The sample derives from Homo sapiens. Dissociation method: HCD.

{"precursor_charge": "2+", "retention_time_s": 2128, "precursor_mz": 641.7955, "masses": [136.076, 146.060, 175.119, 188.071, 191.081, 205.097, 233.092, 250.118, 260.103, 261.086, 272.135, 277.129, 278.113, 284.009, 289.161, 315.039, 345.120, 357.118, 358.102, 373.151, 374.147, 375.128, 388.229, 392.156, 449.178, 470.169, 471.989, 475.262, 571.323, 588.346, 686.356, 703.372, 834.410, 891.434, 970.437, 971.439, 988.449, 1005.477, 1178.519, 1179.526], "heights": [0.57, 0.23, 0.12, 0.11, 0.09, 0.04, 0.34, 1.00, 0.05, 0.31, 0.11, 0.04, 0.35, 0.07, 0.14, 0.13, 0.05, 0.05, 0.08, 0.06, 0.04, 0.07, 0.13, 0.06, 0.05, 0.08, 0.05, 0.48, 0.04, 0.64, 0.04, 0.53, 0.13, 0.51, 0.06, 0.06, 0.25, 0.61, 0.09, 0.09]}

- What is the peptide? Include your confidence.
  NYNGMDLSVNR
How sure: near certain

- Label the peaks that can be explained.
  imm. Y at 136.076; y1 at 175.119; a2 at 250.118; b2-H2O at 260.103; b2-NH3 at 261.086; y2-NH3 at 272.135; b2 at 278.113; y2 at 289.161; b3-H2O at 374.147; b3-NH3 at 375.128; y3 at 388.229; b3 at 392.156; b4 at 449.178; y4 at 475.262; y5-NH3 at 571.323; y5 at 588.346; y6 at 703.372; y7 at 834.410; y8 at 891.434; y9-NH3 at 988.449; y9 at 1005.477